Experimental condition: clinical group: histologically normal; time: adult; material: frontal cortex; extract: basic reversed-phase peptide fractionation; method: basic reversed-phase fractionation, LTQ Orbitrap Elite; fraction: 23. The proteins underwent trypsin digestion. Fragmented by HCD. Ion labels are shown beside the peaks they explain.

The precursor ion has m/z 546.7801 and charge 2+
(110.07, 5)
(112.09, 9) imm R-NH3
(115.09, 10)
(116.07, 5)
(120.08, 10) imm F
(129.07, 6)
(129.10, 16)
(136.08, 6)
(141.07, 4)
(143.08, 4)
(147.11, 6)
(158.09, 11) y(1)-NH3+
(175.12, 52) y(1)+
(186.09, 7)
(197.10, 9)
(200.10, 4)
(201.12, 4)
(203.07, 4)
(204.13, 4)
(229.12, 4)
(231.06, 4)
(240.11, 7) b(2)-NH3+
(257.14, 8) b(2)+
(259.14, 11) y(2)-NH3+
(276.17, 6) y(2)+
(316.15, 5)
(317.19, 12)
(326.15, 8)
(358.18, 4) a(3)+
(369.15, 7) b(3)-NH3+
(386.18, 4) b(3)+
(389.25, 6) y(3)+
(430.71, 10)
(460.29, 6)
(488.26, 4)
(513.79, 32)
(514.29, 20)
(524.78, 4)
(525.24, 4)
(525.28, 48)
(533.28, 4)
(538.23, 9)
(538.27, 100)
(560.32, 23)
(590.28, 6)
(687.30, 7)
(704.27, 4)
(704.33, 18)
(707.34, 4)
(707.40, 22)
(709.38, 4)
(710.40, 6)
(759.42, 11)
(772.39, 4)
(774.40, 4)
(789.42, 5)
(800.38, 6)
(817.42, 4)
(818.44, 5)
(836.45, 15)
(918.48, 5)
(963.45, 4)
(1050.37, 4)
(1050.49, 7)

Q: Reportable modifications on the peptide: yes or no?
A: Yes (carbamylation on the N-terminus).

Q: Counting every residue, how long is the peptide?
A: 9 amino acid residues.

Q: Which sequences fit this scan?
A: [Carbamyl]-GREFGNLTR - 99%

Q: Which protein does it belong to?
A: Cytochrome b-c1 complex subunit 8 (UQCRQ, O14949), residues 2 to 10.